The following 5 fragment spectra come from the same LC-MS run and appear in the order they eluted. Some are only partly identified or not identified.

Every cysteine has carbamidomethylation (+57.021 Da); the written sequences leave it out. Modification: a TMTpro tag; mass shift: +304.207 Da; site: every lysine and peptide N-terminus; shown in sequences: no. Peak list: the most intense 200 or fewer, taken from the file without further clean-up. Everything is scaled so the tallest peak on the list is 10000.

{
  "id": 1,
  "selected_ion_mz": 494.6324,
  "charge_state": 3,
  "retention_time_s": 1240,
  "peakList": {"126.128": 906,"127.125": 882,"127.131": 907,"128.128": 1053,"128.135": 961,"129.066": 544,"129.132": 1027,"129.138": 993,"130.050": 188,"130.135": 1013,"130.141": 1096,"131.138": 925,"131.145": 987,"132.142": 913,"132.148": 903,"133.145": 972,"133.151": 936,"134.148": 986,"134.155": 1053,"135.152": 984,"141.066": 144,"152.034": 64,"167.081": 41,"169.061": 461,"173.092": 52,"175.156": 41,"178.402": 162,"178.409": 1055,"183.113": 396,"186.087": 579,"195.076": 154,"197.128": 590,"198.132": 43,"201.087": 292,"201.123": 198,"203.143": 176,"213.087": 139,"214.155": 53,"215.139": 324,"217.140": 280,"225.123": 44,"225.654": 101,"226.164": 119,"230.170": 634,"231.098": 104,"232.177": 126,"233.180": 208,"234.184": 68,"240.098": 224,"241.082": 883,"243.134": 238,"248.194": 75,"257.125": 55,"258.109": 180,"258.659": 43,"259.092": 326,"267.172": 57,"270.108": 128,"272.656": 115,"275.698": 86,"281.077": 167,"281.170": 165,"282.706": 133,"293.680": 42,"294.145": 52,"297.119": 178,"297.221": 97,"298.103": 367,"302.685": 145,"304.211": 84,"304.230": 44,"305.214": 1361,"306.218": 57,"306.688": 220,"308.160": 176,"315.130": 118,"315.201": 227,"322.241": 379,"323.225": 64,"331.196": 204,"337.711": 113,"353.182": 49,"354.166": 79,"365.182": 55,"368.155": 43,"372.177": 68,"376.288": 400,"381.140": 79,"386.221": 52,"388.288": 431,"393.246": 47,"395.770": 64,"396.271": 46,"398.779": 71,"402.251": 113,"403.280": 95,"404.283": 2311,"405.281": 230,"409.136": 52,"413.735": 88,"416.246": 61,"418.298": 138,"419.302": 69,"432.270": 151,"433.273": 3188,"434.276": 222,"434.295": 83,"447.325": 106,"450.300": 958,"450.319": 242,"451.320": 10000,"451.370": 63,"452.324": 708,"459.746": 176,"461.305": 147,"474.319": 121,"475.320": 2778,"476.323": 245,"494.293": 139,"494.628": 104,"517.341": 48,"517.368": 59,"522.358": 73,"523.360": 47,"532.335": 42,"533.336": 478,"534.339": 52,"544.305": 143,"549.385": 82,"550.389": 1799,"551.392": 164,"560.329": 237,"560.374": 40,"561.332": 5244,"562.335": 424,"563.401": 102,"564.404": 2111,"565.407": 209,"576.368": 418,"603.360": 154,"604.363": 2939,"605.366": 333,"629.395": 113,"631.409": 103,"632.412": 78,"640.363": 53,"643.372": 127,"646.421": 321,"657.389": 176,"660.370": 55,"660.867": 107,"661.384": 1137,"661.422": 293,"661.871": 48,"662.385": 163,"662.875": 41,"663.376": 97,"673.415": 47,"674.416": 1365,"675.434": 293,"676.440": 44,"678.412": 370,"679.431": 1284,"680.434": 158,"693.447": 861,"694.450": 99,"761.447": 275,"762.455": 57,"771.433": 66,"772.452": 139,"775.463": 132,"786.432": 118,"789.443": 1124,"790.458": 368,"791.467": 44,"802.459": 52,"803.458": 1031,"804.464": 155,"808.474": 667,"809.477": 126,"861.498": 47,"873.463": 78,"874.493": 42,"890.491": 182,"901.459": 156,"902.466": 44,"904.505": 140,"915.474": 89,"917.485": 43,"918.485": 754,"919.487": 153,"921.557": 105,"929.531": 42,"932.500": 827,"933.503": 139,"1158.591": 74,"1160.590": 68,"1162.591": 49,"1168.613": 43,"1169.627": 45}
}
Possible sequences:
* QQLEEVK (prob. 60%)
* QQLDELK (prob. 30%)
The evidence is split between these peptides.
Peak identities (top candidate): 126.128 is reporter ion, 127.125 is reporter ion, 127.131 is reporter ion, 128.128 is reporter ion, 128.135 is reporter ion, 129.132 is reporter ion, 129.138 is reporter ion, 130.135 is reporter ion, 130.141 is reporter ion, 131.138 is reporter ion, 131.145 is reporter ion, 132.142 is reporter ion, 132.148 is reporter ion, 133.145 is reporter ion, 133.151 is reporter ion, 134.148 is reporter ion, 134.155 is reporter ion, 135.152 is reporter ion, 215.139 is int. LE-CO, 225.123 is int. LE-H2O, 226.164 is y1 2+, 231.098 is int. EE-CO, 241.082 is int. EE-H2O, 243.134 is int. LE, 259.092 is int. EE, 275.698 is y2 2+, 305.214 is tag ion, 306.218 is tag ion 13C, 354.166 is int. LEE-H2O, 372.177 is int. LEE, 405.281 is a1, 433.273 is b1, 434.276 is b1 13C, 434.295 is y1-NH3, 451.320 is y1, 452.324 is y1 13C, 533.336 is a2, 534.339 is a2 13C, 544.305 is b2-NH3, 550.389 is y2, 551.392 is y2 13C, 561.332 is b2, 562.335 is b2 13C, 646.421 is a3, 657.389 is b3-NH3, 661.422 is y3-H2O, 674.416 is b3, 679.431 is y3, 680.434 is y3 13C, 775.463 is a4, 786.432 is b4-NH3, 790.458 is y4-H2O, 791.467 is y4-H2O 13C, 803.458 is b4, 804.464 is b4 13C, 808.474 is y4, 809.477 is y4 13C, 904.505 is a5, 915.474 is b5-NH3, 921.557 is y5, 932.500 is b5, 933.503 is b5 13C

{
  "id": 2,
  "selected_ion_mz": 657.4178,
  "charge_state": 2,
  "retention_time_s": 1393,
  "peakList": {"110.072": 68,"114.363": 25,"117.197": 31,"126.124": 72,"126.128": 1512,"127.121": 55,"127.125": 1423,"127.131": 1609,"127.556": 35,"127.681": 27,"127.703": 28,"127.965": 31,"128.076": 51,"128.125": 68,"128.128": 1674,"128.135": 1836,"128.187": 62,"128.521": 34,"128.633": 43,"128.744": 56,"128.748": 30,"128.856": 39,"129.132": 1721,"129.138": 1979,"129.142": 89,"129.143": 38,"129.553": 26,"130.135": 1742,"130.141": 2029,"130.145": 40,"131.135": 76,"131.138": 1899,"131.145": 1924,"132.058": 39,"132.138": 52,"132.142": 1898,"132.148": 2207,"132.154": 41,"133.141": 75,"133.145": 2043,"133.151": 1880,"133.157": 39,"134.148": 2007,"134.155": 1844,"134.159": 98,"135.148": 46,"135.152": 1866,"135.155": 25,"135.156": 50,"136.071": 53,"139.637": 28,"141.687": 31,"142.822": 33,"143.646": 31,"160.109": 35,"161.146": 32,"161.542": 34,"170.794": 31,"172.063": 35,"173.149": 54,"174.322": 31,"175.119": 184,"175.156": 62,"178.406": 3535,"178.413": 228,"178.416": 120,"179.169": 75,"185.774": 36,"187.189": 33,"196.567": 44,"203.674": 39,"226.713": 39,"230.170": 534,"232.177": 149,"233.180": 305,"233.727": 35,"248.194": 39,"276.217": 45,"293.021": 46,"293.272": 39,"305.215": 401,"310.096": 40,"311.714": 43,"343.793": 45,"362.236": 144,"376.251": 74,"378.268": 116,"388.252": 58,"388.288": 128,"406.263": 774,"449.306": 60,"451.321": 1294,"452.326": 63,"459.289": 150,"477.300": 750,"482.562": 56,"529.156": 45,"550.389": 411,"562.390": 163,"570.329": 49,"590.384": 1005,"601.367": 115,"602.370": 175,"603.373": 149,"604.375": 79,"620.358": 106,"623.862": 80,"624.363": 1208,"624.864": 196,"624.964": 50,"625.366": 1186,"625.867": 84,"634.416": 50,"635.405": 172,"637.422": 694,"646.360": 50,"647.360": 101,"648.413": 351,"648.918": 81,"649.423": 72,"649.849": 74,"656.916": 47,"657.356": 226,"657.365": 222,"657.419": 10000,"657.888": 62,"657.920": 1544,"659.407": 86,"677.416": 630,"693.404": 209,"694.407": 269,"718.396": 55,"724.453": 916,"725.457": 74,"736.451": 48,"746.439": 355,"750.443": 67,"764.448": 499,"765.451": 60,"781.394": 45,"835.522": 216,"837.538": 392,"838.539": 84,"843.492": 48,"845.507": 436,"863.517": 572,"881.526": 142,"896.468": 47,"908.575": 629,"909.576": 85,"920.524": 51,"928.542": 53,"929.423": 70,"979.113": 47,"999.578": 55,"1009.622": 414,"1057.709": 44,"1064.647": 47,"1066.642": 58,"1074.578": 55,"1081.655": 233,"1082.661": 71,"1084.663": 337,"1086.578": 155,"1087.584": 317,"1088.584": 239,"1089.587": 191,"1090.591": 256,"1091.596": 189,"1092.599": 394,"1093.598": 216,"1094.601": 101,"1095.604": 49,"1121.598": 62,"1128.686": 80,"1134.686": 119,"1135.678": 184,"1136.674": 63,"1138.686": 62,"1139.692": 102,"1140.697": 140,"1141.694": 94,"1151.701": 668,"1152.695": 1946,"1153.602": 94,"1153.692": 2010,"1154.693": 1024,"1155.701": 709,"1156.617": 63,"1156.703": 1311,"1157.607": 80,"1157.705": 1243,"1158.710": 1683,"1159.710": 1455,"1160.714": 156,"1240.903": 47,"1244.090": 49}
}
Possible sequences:
* TALSSVK (prob. 99%)
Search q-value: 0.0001
Peak identities: 126.124 is reporter ion, 126.128 is reporter ion, 127.121 is reporter ion, 127.125 is reporter ion, 127.131 is reporter ion, 128.125 is reporter ion, 128.128 is reporter ion, 128.135 is reporter ion, 129.132 is reporter ion, 129.138 is reporter ion, 129.142 is reporter ion, 129.143 is reporter ion, 130.135 is reporter ion, 130.141 is reporter ion, 130.145 is reporter ion, 131.135 is reporter ion, 131.138 is reporter ion, 131.145 is reporter ion, 132.138 is reporter ion, 132.142 is reporter ion, 132.148 is reporter ion, 132.154 is reporter ion, 133.141 is reporter ion, 133.145 is reporter ion, 133.151 is reporter ion, 133.157 is reporter ion, 134.148 is reporter ion, 134.155 is reporter ion, 134.159 is reporter ion, 135.148 is reporter ion, 135.152 is reporter ion, 135.155 is reporter ion, 135.156 is reporter ion, 305.215 is tag ion, 378.268 is a1, 406.263 is b1, 449.306 is a2, 451.321 is y1, 452.326 is y1 13C, 459.289 is b2-H2O, 477.300 is b2, 550.389 is y2, 562.390 is a3, 590.384 is b3, 637.422 is y3, 648.413 is precursor-H2O 2+, 648.918 is precursor-H2O 2+ 13C, 649.423 is a4, 657.419 is precursor 2+, 657.920 is precursor 2+ 13C, 659.407 is b4-H2O, 677.416 is b4, 724.453 is y4, 725.457 is y4 13C, 736.451 is a5, 746.439 is b5-H2O, 764.448 is b5, 765.451 is b5 13C, 835.522 is a6, 837.538 is y5, 838.539 is y5 13C, 845.507 is b6-H2O, 863.517 is b6, 908.575 is y6, 909.576 is y6 13C

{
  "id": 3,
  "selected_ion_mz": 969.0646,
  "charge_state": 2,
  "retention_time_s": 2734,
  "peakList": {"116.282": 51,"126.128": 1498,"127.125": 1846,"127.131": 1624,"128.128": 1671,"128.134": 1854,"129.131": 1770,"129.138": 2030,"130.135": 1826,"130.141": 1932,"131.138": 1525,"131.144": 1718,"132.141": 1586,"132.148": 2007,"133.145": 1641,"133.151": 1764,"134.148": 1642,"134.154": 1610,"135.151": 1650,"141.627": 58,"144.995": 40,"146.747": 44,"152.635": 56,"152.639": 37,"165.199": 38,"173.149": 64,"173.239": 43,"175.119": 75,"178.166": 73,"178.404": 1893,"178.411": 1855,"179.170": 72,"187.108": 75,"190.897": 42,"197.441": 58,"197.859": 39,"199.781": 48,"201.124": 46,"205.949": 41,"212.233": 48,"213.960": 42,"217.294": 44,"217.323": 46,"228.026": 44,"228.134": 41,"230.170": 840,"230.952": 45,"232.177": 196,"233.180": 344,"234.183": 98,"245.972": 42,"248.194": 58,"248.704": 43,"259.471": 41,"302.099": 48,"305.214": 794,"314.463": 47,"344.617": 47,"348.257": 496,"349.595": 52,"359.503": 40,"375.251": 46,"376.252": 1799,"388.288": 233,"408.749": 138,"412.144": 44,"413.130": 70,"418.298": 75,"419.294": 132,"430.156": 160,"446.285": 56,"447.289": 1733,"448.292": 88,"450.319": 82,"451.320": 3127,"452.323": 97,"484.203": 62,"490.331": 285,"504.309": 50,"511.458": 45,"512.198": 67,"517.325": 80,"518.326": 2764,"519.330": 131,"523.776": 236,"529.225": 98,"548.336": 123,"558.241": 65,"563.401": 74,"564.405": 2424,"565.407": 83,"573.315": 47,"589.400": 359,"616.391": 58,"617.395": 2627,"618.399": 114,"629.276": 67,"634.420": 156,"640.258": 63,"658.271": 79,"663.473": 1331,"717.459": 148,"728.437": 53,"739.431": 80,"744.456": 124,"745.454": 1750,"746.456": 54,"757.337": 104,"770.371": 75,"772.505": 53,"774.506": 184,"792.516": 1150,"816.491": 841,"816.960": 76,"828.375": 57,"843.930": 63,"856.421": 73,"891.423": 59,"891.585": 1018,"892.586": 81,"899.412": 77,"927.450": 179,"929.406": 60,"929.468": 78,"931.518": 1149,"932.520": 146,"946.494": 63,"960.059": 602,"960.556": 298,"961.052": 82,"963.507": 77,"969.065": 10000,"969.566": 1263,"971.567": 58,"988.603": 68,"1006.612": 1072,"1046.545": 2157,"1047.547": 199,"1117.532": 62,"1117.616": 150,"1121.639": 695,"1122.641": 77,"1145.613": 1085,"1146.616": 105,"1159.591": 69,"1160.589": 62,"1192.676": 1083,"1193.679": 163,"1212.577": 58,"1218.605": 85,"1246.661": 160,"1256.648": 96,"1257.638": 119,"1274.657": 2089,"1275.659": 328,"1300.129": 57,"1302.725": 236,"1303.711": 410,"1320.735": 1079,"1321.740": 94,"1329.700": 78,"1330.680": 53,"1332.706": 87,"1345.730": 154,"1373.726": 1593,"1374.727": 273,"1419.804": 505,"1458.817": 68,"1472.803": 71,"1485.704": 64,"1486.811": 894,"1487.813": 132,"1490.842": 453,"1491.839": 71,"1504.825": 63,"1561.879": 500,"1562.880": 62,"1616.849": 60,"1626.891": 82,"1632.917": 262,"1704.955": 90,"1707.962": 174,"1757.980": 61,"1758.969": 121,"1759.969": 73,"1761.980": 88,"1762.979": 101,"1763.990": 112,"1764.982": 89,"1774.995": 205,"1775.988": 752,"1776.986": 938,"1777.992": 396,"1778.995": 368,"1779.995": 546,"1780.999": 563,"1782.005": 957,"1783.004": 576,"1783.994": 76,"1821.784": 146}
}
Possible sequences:
* AAAVQADDVEVLK (prob. 99%)
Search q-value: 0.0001
Peak identities: 126.128 is reporter ion, 127.125 is reporter ion, 127.131 is reporter ion, 128.128 is reporter ion, 128.134 is reporter ion, 129.131 is reporter ion, 129.138 is reporter ion, 130.135 is reporter ion, 130.141 is reporter ion, 131.138 is reporter ion, 131.144 is reporter ion, 132.141 is reporter ion, 132.148 is reporter ion, 133.145 is reporter ion, 133.151 is reporter ion, 134.148 is reporter ion, 134.154 is reporter ion, 135.151 is reporter ion, 228.134 is int. VQ, 302.099 is int. ADD, 305.214 is tag ion, 348.257 is a1, 376.252 is b1, 419.294 is a2, 430.156 is int. QADD, 447.289 is b2, 448.292 is b2 13C, 451.320 is y1, 452.323 is y1 13C, 490.331 is a3, 518.326 is b3, 519.330 is b3 13C, 564.405 is y2, 565.407 is y2 13C, 589.400 is a4, 617.395 is b4, 618.399 is b4 13C, 663.473 is y3, 717.459 is a5, 745.454 is b5, 746.456 is b5 13C, 774.506 is y4-H2O, 792.516 is y4, 816.491 is b6, 891.585 is y5, 892.586 is y5 13C, 931.518 is b7, 932.520 is b7 13C, 960.059 is precursor-H2O 2+, 960.556 is precursor-H2O 2+ 13C, 961.052 is precursor-H2O 2+ 13C2, 969.065 is precursor 2+, 969.566 is precursor 2+ 13C, 988.603 is y6-H2O, 1006.612 is y6, 1046.545 is b8, 1047.547 is b8 13C, 1117.616 is a9, 1121.639 is y7, 1122.641 is y7 13C, 1145.613 is b9, 1146.616 is b9 13C, 1192.676 is y8, 1193.679 is y8 13C, 1246.661 is a10, 1256.648 is b10-H2O, 1257.638 is b10-NH3, 1274.657 is b10, 1275.659 is b10 13C, 1302.725 is y9-H2O, 1303.711 is y9-NH3, 1320.735 is y9, 1321.740 is y9 13C, 1345.730 is a11, 1373.726 is b11, 1374.727 is b11 13C, 1419.804 is y10, 1458.817 is a12, 1486.811 is b12, 1487.813 is b12 13C, 1490.842 is y11, 1491.839 is y11 13C, 1561.879 is y12, 1562.880 is y12 13C

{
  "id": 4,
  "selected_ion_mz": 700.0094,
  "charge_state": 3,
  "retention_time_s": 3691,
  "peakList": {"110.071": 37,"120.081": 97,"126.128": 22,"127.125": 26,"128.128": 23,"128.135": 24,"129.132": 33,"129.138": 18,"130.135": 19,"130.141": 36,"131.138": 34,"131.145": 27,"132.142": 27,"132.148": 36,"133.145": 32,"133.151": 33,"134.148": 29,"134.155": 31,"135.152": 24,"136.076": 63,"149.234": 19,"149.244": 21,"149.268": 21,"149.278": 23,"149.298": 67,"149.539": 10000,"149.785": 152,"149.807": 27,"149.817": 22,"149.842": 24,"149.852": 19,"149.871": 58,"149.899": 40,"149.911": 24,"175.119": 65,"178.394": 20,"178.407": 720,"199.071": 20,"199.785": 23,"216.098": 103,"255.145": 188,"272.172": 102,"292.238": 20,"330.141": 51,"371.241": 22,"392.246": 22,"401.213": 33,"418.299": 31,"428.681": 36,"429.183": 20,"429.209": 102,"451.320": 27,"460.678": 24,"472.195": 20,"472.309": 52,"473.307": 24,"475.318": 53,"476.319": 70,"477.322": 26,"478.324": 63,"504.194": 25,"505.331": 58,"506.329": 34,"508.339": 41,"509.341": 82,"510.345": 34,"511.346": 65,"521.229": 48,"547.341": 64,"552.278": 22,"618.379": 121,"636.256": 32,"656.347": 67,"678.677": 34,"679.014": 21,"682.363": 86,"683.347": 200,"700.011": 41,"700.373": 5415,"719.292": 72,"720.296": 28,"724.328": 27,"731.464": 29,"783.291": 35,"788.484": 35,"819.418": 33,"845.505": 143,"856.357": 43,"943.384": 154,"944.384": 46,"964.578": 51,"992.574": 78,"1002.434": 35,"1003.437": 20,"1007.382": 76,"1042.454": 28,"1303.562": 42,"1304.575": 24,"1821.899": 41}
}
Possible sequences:
* IEALGGFVSHM(+15.99)DCWR (prob. 60%)
Peak identities: 110.071 is H immonium, 120.081 is F immonium, 126.128 is reporter ion, 127.125 is reporter ion, 128.128 is reporter ion, 128.135 is reporter ion, 129.132 is reporter ion, 129.138 is reporter ion, 130.135 is reporter ion, 130.141 is reporter ion, 131.138 is reporter ion, 131.145 is reporter ion, 132.142 is reporter ion, 132.148 is reporter ion, 133.145 is reporter ion, 133.151 is reporter ion, 134.148 is reporter ion, 134.155 is reporter ion, 135.152 is reporter ion, 175.119 is y1, 418.299 is b1, 428.681 is y6-CH4SO 2+, 429.183 is y6-CH4SO 2+ 13C, 460.678 is y6 2+, 472.195 is y7-CH4SO 2+, 504.194 is y7 2+, 521.229 is y3, 547.341 is b2, 618.379 is b3, 636.256 is y4, 678.677 is precursor-CH4SO 3+, 679.014 is precursor-CH4SO 3+ 13C, 700.011 is precursor 3+, 719.292 is y5-CH4SO, 720.296 is y5-CH4SO 13C, 731.464 is b4, 783.291 is y5, 788.484 is b5, 845.505 is b6, 856.357 is y6-CH4SO, 943.384 is y7-CH4SO, 944.384 is y7-CH4SO 13C, 964.578 is a7, 992.574 is b7, 1007.382 is y7, 1042.454 is y8-CH4SO, 1303.562 is y11-CH4SO, 1304.575 is y11-CH4SO 13C

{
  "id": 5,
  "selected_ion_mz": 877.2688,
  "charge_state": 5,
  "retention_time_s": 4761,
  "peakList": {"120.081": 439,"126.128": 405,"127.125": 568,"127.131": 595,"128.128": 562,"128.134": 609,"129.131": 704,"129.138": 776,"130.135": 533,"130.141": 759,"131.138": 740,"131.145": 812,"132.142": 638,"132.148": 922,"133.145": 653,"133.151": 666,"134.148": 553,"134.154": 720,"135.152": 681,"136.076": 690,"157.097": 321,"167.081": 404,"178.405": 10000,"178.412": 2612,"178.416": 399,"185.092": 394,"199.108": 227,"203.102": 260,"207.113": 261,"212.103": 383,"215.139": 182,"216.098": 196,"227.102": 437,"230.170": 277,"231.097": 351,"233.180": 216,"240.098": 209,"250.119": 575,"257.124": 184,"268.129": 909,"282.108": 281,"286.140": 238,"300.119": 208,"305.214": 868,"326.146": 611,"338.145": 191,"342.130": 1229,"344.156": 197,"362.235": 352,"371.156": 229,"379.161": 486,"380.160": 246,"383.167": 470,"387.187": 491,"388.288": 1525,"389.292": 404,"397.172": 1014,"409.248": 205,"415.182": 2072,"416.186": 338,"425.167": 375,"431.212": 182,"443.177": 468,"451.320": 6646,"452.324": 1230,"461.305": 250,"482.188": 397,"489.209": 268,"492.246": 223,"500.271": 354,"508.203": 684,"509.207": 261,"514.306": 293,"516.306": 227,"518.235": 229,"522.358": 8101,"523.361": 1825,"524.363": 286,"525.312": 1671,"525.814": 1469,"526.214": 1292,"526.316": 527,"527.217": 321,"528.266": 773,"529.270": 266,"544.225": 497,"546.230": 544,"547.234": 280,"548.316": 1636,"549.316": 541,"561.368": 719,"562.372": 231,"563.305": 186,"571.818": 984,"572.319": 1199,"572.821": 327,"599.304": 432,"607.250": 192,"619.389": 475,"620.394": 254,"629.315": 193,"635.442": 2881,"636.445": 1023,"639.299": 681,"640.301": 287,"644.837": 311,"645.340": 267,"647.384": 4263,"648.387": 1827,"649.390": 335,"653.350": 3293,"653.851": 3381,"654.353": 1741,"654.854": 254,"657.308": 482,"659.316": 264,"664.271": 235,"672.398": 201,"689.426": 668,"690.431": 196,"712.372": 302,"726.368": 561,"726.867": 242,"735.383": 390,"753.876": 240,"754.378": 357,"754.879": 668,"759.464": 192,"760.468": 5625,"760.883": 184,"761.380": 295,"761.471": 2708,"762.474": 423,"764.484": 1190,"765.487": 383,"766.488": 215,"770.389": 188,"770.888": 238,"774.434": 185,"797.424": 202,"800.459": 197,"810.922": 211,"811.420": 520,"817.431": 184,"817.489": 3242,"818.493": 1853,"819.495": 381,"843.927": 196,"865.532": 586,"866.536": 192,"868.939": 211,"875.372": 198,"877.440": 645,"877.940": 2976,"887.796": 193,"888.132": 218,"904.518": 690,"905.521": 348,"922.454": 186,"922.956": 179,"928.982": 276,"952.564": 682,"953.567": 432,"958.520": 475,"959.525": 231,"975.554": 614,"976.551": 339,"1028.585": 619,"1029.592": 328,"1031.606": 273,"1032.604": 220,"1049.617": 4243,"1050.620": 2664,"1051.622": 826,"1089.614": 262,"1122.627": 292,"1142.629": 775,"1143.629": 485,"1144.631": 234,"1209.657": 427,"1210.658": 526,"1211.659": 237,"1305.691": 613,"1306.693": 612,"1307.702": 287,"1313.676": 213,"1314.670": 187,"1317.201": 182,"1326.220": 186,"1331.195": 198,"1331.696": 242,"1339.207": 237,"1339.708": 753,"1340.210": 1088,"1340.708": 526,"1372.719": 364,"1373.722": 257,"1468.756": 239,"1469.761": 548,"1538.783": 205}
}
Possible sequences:
* GWVLGPNNYYSFASQQQKPEDTTIPSTELAK (prob. 99%)
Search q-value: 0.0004
Peak identities: 120.081 is F immonium, 126.128 is reporter ion, 127.125 is reporter ion, 127.131 is reporter ion, 128.128 is reporter ion, 128.134 is reporter ion, 129.131 is reporter ion, 129.138 is reporter ion, 130.135 is reporter ion, 130.141 is reporter ion, 131.138 is reporter ion, 131.145 is reporter ion, 132.142 is reporter ion, 132.148 is reporter ion, 133.145 is reporter ion, 133.151 is reporter ion, 134.148 is reporter ion, 134.154 is reporter ion, 135.152 is reporter ion, 136.076 is Y immonium, 157.097 is int. PS-CO, 167.081 is int. PS-H2O, 185.092 is int. PS, 199.108 is int. PE-CO, 203.102 is int. TT, 212.103 is int. PN, 215.139 is int. TI, 216.098 is int. SQ, 227.102 is int. PE, 231.097 is int. TE, 257.124 is int. QQ, 268.129 is int. PST-H2O, 286.140 is int. PST, 305.214 is tag ion, 326.146 is int. PNN, 342.130 is int. PED, 344.156 is int. SQQ, 362.235 is b1, 383.167 is int. GPNN, 415.182 is int. PSTE, 416.186 is int. PSTE 13C, 431.212 is int. DTTI, 443.177 is int. PEDT, 451.320 is y1, 452.324 is y1 13C, 489.209 is int. PNNY, 516.306 is y7-H2O 2+, 522.358 is y2, 523.361 is y2 13C, 524.363 is y2 13C2, 525.312 is y7 2+, 525.814 is y7 2+ 13C, 526.316 is y7 2+ 13C2, 528.266 is int. PSTEL, 529.270 is int. PSTEL 13C, 544.225 is int. PEDTT, 548.316 is b2, 549.316 is b2 13C, 561.368 is int. QK, 562.372 is int. QK 13C, 599.304 is int. PSTELA, 619.389 is a3, 620.394 is a3 13C, 635.442 is y3, 636.445 is y3 13C, 647.384 is b3, 648.387 is b3 13C, 649.390 is b3 13C2, 657.308 is int. PEDTTI, 689.426 is int. QQK, 690.431 is int. QQK 13C, 760.468 is b4, 761.471 is b4 13C, 762.474 is b4 13C2, 764.484 is y4, 765.487 is y4 13C, 766.488 is y4 13C2, 774.434 is int. KPED, 817.489 is b5, 818.493 is b5 13C, 819.495 is b5 13C2, 865.532 is y5, 866.536 is y5 13C, 952.564 is y6, 953.567 is y6 13C, 1028.585 is b7, 1029.592 is b7 13C, 1031.606 is y7-H2O, 1032.604 is y7-H2O 13C, 1049.617 is y7, 1050.620 is y7 13C, 1051.622 is y7 13C2, 1142.629 is b8, 1143.629 is b8 13C, 1144.631 is b8 13C2, 1305.691 is b9, 1306.693 is b9 13C, 1307.702 is b9 13C2, 1339.207 is b18 2+, 1468.756 is b10

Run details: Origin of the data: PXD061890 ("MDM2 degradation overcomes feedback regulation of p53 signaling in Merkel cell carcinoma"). Sample from Homo sapiens. The study tests whether degrading MDM2 (KTX-049, KT-253) activates p53 more potently than inhibiting it (DS-3032) in Merkel cell carcinoma. In this dataset, virus-positive MCC cell lines MKL-1 and WaGa were treated in triplicate with DMSO, KTX-049 or DS-3032 for 1 or 24 h. Their proteomes were profiled by TMT multiplexing, with each run being one fraction of a cell-line plex. Cleavage enzyme: trypsin. Fragmentation: HCD; instrument: Orbitrap Fusion Lumos.